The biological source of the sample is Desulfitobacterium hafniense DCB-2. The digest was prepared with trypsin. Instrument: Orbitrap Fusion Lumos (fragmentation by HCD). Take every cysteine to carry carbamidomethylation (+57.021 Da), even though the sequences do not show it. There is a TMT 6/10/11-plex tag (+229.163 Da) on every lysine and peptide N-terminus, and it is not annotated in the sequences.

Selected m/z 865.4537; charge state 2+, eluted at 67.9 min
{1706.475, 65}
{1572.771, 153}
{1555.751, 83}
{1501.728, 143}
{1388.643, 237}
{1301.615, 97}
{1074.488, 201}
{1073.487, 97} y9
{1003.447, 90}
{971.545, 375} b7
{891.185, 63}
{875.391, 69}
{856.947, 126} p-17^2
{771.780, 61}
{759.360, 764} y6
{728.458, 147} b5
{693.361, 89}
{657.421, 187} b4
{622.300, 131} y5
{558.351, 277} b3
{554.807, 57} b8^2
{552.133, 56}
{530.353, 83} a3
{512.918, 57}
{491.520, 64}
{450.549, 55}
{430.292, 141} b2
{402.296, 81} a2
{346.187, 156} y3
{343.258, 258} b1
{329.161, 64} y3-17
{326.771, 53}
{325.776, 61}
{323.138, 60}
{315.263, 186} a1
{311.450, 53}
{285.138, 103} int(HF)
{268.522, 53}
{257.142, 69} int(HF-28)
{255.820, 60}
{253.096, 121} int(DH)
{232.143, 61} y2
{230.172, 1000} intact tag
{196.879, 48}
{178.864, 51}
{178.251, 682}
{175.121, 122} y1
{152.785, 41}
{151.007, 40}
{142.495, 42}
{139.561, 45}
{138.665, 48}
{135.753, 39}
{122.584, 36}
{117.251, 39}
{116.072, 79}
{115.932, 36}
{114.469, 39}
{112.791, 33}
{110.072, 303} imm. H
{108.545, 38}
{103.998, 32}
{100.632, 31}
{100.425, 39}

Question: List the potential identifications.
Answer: LSQVAQDHFENGR [99%]

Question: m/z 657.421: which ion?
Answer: The peak at m/z 657.421 is the ion b4, which here means the first 4 residues (LSQV), charge 1+.